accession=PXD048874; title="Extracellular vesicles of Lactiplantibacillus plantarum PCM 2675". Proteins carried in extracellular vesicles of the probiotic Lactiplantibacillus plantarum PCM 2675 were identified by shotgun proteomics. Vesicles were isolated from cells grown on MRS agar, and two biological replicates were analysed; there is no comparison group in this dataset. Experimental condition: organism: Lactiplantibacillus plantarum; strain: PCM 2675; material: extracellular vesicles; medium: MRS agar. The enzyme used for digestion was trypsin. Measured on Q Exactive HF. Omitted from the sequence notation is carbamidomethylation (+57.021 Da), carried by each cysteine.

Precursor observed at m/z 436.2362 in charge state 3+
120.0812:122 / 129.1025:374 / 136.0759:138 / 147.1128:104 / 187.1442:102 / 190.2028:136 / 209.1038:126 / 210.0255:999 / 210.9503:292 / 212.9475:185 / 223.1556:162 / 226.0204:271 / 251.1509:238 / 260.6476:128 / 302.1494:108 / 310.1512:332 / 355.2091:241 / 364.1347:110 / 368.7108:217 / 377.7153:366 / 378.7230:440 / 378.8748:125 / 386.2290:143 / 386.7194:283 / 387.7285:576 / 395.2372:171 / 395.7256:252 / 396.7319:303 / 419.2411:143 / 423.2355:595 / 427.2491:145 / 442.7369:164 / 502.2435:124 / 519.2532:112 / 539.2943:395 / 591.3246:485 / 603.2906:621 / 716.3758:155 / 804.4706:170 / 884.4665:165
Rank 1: ATHLPAITM[Oxidation]HAK - 99%
Share of listed intensity explained: 43%
Backbone bonds with an ion: 9 of 11
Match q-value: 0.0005
Protein: Histone H1 (LPJSA22_00148, A0A1E3KMX8)
Precursor neutral mass: 1305.687 Da
Stretches of unproven order: A1-T2, H10-A11
Assigned peaks:
| m/z | ion |
|---|---|
| 147.1128 | y1 |
| 355.2091 | y3 |
| 502.2435 | y4 |
| 603.2906 | y5 |
| 302.1494 | y5++ |
| 716.3758 | y6 |
| 884.4665 | y8 |
| 442.7369 | y8++ |
| 378.8748 | y10+++ |
| 310.1512 | b3 |
| 423.2355 | b4 |
| 260.6476 | b5++ |
| 591.3246 | b6 |
| 129.1025 | y1-H2O |
| 539.2943 | y5-CH4SO |
| 395.2372 | a4 |
| 419.2411 | int HLPA |